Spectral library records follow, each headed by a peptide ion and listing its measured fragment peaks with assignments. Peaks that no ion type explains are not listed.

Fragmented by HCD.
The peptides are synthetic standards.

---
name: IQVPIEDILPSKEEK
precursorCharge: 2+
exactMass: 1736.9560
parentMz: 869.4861
mz_values: [242.150, 276.153, 341.218, 699.379, 717.378, 748.912, 796.422, 812.942, 830.453, 908.506, 943.547, 1021.580, 1058.565, 1187.605, 1397.751, 1496.811, 1497.803]
intensity_values: [63, 7, 71, 100, 30, 52, 5, 8, 8, 8, 7, 11, 10, 6, 84, 10, 12]
annotation: ["b2", "y2", "b3", "y12^2", "y6", "y13^2", "b14^2", "y14^2", "y7", "b8", "y8", "b9", "y9", "y10", "y12", "y13", "y13+i"]
Match probability: 99%

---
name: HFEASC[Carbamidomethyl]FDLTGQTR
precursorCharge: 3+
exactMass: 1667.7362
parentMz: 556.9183
mz_values: [110.071, 120.081, 133.043, 158.092, 175.119, 215.138, 257.139, 258.153, 263.102, 276.166, 285.134, 396.166, 414.176, 461.246, 485.214, 545.269, 554.237, 562.294, 572.249, 675.379, 714.266, 732.273, 790.412, 994.368]
intensity_values: [60, 100, 21, 11, 46, 10, 22, 17, 16, 12, 40, 17, 26, 56, 23, 13, 19, 71, 23, 31, 11, 22, 36, 24]
annotation: ["immonium H", "immonium F", "immonium C(cam)", "y1-NH3", "y1", "internal LT", "a2", "y2-H2O", "internal FD", "y2", "b2", "b3-H2O", "b3", "y4", "b4", "y5-NH3", "b9^2", "y5", "b5", "y6", "b6-H2O", "b6", "y7", "b8"]
Match probability: 99%